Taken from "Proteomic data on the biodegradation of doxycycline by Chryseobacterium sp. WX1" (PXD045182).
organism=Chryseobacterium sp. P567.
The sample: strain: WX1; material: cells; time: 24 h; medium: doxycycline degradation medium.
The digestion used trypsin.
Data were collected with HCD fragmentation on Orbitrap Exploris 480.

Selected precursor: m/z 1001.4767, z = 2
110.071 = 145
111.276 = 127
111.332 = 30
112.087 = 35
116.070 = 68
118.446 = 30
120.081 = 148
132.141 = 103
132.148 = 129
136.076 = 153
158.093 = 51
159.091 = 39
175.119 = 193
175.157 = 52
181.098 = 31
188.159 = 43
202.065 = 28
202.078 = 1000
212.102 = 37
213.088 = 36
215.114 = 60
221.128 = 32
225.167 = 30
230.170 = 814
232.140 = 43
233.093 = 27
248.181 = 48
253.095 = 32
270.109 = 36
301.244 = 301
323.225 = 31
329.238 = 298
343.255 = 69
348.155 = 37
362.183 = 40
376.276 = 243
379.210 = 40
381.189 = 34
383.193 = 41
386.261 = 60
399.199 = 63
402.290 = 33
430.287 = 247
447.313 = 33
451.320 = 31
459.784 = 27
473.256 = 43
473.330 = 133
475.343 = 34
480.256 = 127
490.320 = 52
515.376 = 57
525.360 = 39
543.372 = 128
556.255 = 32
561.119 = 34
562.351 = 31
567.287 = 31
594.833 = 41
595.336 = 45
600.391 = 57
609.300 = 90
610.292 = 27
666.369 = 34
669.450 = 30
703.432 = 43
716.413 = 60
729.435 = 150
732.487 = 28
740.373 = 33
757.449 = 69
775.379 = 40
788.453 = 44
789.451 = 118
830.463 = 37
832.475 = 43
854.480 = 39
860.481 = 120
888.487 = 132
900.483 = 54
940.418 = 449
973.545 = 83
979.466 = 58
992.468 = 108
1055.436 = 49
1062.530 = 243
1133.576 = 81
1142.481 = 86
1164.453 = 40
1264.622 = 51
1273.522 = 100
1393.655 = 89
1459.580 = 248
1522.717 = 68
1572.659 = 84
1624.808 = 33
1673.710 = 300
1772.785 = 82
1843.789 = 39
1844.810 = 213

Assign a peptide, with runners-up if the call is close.
[+229.1629]-VTLGEMSDAMEETFGR [very high, 99%]

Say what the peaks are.
- 112.09: R-NH3 immonium
- 120.08: F immonium
- 158.09: y1-NH3
- 175.12: y1
- 215.11: y2-NH3
- 230.17: tag ion
- 232.14: y2
- 301.24: a1
- 329.24: b1
- 362.18: y3-NH3
- 379.21: y3
- 402.29: a2
- 430.29: b2
- 480.26: y4
- 515.38: a3
- 525.36: b3-H2O
- 543.37: b3
- 600.39: b4
- 609.30: y5
- 729.44: b5
- 832.48: a6
- 860.48: b6
- 940.42: y8
- 992.47: precursor-H2O^2
- 1055.44: y9
- 1062.53: b8
- 1133.58: b9
- 1142.48: y10
- 1264.62: b10
- 1273.52: y11
- 1393.66: b11
- 1459.58: y13
- 1522.72: b12
- 1572.66: y14
- 1673.71: y15